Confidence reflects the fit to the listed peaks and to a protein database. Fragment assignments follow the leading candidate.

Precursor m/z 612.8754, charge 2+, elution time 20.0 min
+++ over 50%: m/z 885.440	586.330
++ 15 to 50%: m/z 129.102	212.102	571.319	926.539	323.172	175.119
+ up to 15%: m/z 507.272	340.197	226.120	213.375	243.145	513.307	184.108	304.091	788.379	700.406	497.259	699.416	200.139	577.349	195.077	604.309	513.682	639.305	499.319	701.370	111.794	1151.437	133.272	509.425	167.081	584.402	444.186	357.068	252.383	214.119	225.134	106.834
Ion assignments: 175.119 (y1) | 571.319 (y5) | 699.416 (y6) | 926.539 (y8) | 513.307 (y9++) | 577.349 (y10++) | 200.139 (b2)
Candidate: AKVNIKPLADR (0.99)
Molecular formula: C54H97N17O15
Error: +1.0 ppm
Intensity explained: 16%
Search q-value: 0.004

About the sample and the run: The sample under study is from Maribacter sp. MAR_2009_72. Experimental condition: strain: MAR_2009_72 (DSM 29384); material: cells; medium: HaHa_100V with 0.3 g/L casamino acids; treatment: galactose; dose: 2 g/L; time: harvest at OD600 0.25. Proteolysis was carried out with trypsin. Mass spectrometer Q Exactive HF, fragmentation HCD.